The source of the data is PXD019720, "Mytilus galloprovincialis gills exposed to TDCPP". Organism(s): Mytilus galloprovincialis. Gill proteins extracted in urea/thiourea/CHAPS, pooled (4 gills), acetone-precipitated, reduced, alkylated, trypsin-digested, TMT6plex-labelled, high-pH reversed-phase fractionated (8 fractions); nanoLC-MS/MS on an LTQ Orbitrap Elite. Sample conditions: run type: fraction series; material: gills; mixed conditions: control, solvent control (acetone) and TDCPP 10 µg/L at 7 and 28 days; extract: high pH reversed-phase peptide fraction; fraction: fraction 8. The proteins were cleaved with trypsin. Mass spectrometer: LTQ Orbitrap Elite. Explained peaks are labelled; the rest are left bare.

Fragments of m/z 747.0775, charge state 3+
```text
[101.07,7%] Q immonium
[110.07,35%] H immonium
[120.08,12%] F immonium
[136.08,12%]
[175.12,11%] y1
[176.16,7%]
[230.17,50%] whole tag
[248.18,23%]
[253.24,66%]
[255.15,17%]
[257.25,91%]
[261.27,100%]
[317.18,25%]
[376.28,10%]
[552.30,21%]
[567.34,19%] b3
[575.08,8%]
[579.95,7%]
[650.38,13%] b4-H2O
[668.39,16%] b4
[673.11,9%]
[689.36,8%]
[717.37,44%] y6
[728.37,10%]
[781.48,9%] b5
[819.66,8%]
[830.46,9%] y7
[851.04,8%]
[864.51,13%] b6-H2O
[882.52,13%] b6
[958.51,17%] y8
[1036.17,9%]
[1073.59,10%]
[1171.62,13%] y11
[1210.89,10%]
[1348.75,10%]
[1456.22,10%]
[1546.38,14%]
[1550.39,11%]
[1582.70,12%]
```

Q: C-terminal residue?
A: That is arginine (R).

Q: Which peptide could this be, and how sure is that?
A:
1) [+229.1629]-HTVTITWGGVQIPNSPFR, 99%

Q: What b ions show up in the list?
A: b3, b4, b5 and b6.

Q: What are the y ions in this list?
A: y1, y6, y7, y8 and y11.

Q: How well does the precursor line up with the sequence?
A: Theoretical m/z = 747.0777, thus error = -0.2 ppm.

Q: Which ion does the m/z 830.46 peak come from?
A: At m/z 830.46: y7, corresponding to the last 7 residues (IPNSPFR), charge 1+.